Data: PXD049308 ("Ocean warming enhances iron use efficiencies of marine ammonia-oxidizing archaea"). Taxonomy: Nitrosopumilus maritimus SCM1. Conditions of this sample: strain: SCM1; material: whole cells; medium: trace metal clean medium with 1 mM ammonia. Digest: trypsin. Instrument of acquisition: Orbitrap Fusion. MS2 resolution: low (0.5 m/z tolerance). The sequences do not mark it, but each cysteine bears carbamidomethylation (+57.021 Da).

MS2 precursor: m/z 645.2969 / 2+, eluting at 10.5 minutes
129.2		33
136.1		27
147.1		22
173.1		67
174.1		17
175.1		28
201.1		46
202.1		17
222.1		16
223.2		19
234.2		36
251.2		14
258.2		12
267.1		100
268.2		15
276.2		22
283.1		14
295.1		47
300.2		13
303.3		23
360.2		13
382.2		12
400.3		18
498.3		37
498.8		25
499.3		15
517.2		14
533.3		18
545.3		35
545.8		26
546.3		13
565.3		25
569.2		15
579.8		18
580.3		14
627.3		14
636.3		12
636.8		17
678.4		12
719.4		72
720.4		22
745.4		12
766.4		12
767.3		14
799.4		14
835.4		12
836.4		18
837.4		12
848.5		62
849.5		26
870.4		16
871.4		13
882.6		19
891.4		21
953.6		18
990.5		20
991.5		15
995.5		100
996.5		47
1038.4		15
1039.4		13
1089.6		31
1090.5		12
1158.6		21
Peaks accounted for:
- 175.1: y1 +R
- 303.3: y2 +K
- 533.3: y4 +TE
- 719.4: y6 +GE
- 360.2: y6^2
- 848.5: y7 +E
- 995.5: y8 +F
- 498.3: y8^2
- 1158.6: y9 +Y
- 579.8: y9^2
- 295.1: b2 +MY
- 267.1: a2
- 636.3: prec-H2O^2
- 136.1: immonium Y
- 720.4: y6 iso1
- 849.5: y7 iso1
- 996.5: y8 iso1
Match: MYFEGETEKR
Chance of being right: 0.99
Mods: none; Molecular formula: C56H84N14O19S; Explained intensity: 43%; Bonds covered: 7 of 9; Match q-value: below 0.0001; Neutral mass: 1288.579 Da